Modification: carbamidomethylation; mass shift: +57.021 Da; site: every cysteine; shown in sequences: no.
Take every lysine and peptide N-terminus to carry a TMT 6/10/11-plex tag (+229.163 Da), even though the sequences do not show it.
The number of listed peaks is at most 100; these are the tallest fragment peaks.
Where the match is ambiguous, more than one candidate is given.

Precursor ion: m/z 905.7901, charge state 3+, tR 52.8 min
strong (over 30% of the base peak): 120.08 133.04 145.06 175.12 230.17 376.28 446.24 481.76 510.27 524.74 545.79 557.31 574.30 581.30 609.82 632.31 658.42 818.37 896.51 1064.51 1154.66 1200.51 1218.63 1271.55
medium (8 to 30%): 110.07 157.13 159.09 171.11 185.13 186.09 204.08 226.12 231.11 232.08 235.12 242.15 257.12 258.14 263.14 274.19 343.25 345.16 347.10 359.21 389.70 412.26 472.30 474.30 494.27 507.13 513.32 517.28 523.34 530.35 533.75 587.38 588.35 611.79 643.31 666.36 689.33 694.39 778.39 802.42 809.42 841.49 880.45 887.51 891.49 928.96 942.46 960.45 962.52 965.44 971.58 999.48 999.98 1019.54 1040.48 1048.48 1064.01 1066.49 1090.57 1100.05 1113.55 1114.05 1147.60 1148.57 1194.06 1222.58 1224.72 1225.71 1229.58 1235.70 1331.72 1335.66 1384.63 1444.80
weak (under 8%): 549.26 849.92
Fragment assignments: 175.12 y1 | 274.19 y2 | 494.27 y4 | 581.30 y5 | 694.39 y6 | 809.42 y7 | 880.45 y8 | 1040.48 y9 | 1200.51 y10 | 1271.55 y11 | 1384.63 y12 | 778.39 b4 | 962.52 b6 | 1019.54 b7 | 1090.57 b8 | 1147.60 b9 | 1218.63 b10 | 1331.72 b11 | 1444.80 b12 | 186.09 internal GAG | 242.15 internal LAG | 257.12 internal AGAG | 258.14 internal ISG | 345.16 internal IAC | 347.10 internal CAD | 507.13 internal CCAD | 133.04 immonium C(cam) | 159.09 immonium W | 230.17 whole tag
First choice: TQTW(+31.99)LAGAGAIIACCADISGYVR
Chance of being right: 85%
Mods: dioxidation on W4
Error: +4.6 ppm
Intensity explained: 29%
Bond coverage: 17 of 22
Organism: Oceanidesulfovibrio marinus
Observed mass: 2714.348 Da
Residues whose order the peaks leave open: T1-W4, L5-A6, G20-Y21

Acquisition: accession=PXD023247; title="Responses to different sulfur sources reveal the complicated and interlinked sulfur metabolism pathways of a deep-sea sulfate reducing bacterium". Taxonomy: Oceanidesulfovibrio marinus. The sample: run type: fraction series; strain: CS1; material: cells. Proteins were digested with trypsin. Measured on Q Exactive Plus (HCD).